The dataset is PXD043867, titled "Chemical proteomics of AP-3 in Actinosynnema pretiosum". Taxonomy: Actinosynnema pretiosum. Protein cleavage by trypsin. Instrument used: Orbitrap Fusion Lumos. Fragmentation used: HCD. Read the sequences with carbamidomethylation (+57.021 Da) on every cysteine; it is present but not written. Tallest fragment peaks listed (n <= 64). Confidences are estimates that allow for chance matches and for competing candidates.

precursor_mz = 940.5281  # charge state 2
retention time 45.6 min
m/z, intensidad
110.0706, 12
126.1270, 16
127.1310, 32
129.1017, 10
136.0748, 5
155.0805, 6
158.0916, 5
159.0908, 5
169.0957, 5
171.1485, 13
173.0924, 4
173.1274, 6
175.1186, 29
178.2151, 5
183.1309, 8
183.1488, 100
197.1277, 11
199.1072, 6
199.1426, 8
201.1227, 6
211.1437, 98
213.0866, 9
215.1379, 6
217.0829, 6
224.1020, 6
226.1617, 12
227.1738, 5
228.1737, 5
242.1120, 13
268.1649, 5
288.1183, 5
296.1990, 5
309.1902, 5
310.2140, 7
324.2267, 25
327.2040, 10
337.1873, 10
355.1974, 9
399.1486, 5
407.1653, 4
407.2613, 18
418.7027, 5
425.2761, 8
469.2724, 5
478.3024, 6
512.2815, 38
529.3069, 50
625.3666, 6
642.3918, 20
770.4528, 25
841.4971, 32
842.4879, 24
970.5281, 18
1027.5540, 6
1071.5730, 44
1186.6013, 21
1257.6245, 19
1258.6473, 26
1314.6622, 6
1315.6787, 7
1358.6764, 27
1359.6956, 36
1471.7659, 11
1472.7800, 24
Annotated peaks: 158.0916 y1-NH3, 171.1485 a2, 175.1186 y1, 199.1426 b2, 224.1020 PGS-H2O internal, 242.1120 PGS internal, 268.1649 LPG internal, 288.1183 TAD internal, 296.1990 b3, 310.2140 VPL internal, 324.2267 PLL internal, 355.1974 LPGS internal, 425.2761 PLLT internal, 512.2815 y5-NH3, 529.3069 y5, 625.3666 y6-NH3, 642.3918 y6, 770.4528 y8, 841.4971 y9, 970.5281 y10, 1071.5730 y11, 1186.6013 y12, 1257.6245 y13, 1358.6764 y14, 1471.7659 y15
Proposed peptides:
  VVPLLTADTEAGALPGSIR (0.99)
Mods: none; Elemental formula: C83H142N22O27; Calculated mass: 1879.0415 Da; Error: +0.1 ppm; Bonds covered: 13 of 18; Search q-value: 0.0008; Protein: CobQ/CobB/MinD/ParA nucleotide binding domain-containing protein (KCV87_11975, A0AA45LB16); Position in protein: 392-410; Organism: Actinosynnema pretiosum; Order taken from the database: G12-A13, P15-I18